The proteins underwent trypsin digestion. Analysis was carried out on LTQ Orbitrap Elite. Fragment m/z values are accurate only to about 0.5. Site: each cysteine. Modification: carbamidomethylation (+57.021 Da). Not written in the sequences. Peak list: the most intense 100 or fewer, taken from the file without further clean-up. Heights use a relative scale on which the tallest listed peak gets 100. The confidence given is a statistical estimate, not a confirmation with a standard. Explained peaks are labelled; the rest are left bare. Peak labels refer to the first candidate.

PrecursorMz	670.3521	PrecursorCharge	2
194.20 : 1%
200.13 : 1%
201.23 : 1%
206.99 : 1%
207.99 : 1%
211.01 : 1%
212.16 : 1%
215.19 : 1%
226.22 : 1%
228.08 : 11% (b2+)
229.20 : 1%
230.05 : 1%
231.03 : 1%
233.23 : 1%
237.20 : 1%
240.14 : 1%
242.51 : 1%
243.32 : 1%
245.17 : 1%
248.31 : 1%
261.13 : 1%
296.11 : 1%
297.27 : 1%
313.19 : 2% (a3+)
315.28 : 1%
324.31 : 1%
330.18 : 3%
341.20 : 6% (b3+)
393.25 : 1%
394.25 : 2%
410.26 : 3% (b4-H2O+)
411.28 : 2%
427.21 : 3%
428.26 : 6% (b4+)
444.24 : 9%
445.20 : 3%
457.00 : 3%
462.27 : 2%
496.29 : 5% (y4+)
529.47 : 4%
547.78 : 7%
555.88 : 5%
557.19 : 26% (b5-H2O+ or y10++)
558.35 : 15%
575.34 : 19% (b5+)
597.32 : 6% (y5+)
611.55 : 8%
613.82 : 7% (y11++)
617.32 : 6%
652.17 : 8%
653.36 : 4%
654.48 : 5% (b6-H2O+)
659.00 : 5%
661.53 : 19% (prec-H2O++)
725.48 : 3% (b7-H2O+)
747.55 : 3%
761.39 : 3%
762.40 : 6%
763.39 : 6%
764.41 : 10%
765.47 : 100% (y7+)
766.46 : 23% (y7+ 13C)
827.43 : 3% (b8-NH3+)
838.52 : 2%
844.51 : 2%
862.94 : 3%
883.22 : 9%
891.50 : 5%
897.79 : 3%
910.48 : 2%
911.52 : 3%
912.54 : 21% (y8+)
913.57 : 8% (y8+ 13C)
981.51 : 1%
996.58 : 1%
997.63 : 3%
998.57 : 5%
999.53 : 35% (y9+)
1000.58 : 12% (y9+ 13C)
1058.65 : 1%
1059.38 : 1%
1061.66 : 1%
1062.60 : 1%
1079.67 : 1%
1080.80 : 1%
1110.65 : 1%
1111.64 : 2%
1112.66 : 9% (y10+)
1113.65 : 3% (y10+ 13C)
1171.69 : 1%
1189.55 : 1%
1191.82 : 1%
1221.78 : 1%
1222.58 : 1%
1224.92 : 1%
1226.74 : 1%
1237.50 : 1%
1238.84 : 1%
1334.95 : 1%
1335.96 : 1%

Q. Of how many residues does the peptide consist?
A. Its length is 12 residues.

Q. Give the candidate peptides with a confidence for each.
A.
1. LNISFPATGCQK(+4): 0.99

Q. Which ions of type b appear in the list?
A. b2, b3, b4 and b5.

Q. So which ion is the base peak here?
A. m/z 765.47 corresponds to y7+, i.e. the last 7 residues (PATGCQK), charge 1+.

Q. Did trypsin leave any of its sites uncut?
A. No site was missed.